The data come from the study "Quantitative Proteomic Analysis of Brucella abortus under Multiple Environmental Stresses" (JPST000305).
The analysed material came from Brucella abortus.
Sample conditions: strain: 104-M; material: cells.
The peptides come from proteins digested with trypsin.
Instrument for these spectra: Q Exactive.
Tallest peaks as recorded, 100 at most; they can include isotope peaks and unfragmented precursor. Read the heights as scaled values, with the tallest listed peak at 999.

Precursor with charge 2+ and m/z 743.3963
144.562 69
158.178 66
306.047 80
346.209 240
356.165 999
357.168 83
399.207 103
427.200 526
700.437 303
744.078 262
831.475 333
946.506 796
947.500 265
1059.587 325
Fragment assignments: 346.21 -> y4, 700.44 -> y8, 831.48 -> y9, 946.51 -> y10, 1059.59 -> y11, 356.17 -> b3, 427.20 -> b4, 399.21 -> a4, 357.17 -> b3 isotope
Candidate sequences: {"(-17.03)-QLMALDMGALIAGAK": "fairly high"}
PTMs: cyclisation to pyroglutamate on the N-terminus | Chemical formula: C65H112N16O19S2 | Calculated monoisotopic mass: 1484.7731 Da | Explained intensity: 83% | Organism: Brucella abortus